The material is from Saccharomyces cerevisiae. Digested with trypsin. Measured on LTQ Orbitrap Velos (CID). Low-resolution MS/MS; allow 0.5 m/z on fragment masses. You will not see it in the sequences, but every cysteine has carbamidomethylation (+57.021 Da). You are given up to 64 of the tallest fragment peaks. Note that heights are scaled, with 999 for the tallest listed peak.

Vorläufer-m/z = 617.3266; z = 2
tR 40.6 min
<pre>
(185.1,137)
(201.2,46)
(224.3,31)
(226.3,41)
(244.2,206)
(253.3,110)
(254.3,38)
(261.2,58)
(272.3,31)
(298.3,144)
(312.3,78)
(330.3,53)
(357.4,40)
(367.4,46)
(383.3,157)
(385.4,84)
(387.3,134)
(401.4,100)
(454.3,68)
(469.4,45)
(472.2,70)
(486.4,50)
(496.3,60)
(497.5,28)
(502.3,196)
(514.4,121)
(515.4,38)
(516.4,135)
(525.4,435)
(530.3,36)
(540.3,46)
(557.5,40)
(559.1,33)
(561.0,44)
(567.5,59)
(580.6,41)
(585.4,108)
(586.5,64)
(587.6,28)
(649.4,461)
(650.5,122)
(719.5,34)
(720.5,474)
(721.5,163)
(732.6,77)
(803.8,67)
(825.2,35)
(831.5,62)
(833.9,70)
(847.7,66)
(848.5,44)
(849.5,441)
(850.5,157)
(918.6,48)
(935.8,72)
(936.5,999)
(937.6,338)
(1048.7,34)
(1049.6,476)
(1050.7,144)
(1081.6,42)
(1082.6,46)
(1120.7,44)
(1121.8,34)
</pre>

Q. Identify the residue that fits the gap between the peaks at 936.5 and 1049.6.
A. Observed 113.1, residue mass 113.1, matched to leucine or isoleucine (L/I).

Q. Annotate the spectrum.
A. 224.3 = y2 | 387.3 = y3 | 502.3 = y4 | 649.4 = y5 | 720.5 = y6 | 849.5 = y7 | 936.5 = y8 | 1049.6 = y9 | 525.4 = y9^2 | 1120.7 = y10 | 561.0 = y10^2 | 185.1 = b2 | 298.3 = b3 | 385.4 = b4 | 514.4 = b5 | 585.4 = b6 | 732.6 = b7 | 847.7 = b8 | 1081.6 = b10 | 831.5 = y7-H2O | 918.6 = y8-H2O | 516.4 = y9-H2O^2 | 367.4 = b4-H2O | 496.3 = b5-H2O | 567.5 = b6-H2O | 357.4 = a4 | 486.4 = a5 | 515.4 = b5 isotope | 650.5 = y5 isotope | 721.5 = y6 isotope | 848.5 = b8 isotope | 850.5 = y7 isotope | 937.6 = y8 isotope | 1050.7 = y9 isotope | 1121.8 = y10 isotope

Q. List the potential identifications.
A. LAISEAFDYAK[Label:13C(6)] 99%